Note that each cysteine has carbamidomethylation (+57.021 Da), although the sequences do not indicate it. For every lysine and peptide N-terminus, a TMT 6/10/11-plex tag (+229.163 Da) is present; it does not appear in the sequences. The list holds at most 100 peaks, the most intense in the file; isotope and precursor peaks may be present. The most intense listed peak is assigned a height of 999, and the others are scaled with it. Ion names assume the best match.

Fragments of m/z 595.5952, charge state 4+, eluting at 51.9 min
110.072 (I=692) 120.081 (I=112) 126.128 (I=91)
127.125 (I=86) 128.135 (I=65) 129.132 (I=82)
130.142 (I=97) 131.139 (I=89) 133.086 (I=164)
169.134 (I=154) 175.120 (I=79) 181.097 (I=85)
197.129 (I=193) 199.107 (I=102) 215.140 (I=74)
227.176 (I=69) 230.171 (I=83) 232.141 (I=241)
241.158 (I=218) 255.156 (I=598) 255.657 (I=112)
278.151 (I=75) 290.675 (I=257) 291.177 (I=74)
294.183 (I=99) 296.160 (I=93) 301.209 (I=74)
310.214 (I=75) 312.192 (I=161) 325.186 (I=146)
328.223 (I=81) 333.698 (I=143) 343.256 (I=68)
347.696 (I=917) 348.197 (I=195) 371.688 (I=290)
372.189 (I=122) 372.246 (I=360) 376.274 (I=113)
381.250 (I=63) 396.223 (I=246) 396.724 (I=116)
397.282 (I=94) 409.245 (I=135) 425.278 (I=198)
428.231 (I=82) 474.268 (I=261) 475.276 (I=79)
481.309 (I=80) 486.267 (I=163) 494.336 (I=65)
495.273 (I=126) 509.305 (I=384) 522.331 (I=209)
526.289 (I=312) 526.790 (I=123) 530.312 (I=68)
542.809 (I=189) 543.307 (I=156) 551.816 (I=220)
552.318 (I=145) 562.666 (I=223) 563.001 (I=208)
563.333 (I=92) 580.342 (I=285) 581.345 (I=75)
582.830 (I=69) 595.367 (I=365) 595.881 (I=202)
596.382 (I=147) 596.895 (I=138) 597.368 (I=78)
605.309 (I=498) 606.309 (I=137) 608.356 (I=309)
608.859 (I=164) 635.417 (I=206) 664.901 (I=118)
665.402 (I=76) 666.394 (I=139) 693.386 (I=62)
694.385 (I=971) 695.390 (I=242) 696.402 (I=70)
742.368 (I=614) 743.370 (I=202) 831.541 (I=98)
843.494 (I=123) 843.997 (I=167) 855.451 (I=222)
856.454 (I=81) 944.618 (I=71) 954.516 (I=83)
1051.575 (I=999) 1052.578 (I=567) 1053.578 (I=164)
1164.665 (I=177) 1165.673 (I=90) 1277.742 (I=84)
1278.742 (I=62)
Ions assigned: [(1051.58, "y9"), (694.39, "b5"), (347.70, "b5 2+"), (110.07, "imm H"), (742.37, "y6"), (255.16, "b3 2+"), (1052.58, "y9 isotope"), (605.31, "y5"), (509.31, "b3"), (372.25, "b2"), (526.29, "y9 2+"), (608.36, "b10 2+"), (371.69, "y6 2+"), (580.34, "b4"), (474.27, "y4"), (290.68, "b4 2+"), (396.22, "b6 2+"), (695.39, "b5 isotope"), (232.14, "y2"), (562.67, "y15 3+"), (855.45, "y7"), (551.82, "b9 2+"), (522.33, "int(PPTLL)"), (563.00, "y15 3+ isotope"), (635.42, "int(PPTLLL)"), (743.37, "y6 isotope"), (425.28, "int(PTLL)"), (348.20, "b5 2+ isotope"), (197.13, "int(PV)"), (542.81, "b9-H2O 2+"), (1164.67, "y10"), (844.00, "y15 2+ isotope"), (1053.58, "y9 2nd isotope"), (608.86, "b10 2+ isotope"), (486.27, "b8-H2O 2+"), (312.19, "int(PTL)"), (543.31, "b9-H2O 2+ isotope"), (169.13, "int(PV-CO)"), (552.32, "b9 2+ isotope"), (666.39, "a5"), (606.31, "y5 isotope"), (409.25, "int(PPTL)"), (495.27, "b8 2+"), (526.79, "y9 2+ isotope"), (843.49, "y15 2+"), (372.19, "y6 2+ isotope"), (664.90, "b11 2+"), (396.72, "b6 2+ isotope"), (255.66, "b3 2+ isotope"), (199.11, "int(PT)"), (294.18, "int(PTL-H2O)"), (130.14, "tag reporter"), (296.16, "int(PPT)"), (563.33, "y15 3+ 2nd isotope"), (126.13, "tag reporter"), (1165.67, "y10 isotope"), (131.14, "tag reporter"), (127.13, "tag reporter"), (181.10, "y3 2+"), (1277.74, "y11"), (230.17, "cleaved tag"), (954.52, "y8"), (428.23, "y7 2+"), (129.13, "tag reporter"), (328.22, "int(TLL)"), (856.45, "y7 isotope"), (481.31, "a3"), (175.12, "y1"), (665.40, "b11 2+ isotope"), (310.21, "int(LPV)"), (581.35, "b4 isotope"), (278.15, "int(PPT-H2O)"), (215.14, "int(TL)"), (301.21, "b1"), (291.18, "b4 2+ isotope"), (582.83, "y10 2+"), (227.18, "int(LL)"), (530.31, "y14 3+"), (128.14, "tag reporter"), (1278.74, "y11 isotope")]
Plausible peptides:
#1 AAHANPPTLLLPVIHMLEGR - almost certain
Monoisotopic mass: 2378.3459 Da
Precursor error: +2.4 ppm
Intensity explained: 87%
Cleavages seen: 18 of 19
Protein match: Mannosyl-oligosaccharide glucosidase (Mogs, O88941)
Location: 504-523
Species: Rattus norvegicus
Order taken from the database: P7-T8

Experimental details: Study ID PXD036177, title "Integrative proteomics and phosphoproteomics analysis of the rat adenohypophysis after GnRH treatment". Organism of origin: Rattus norvegicus. Sample conditions: material: adenohypophysis; multiplexed conditions: negative control and GnRH (gonadorelin) treated. The protease here was trypsin. The instrument was Q Exactive HF, and the fragmentation method was HCD.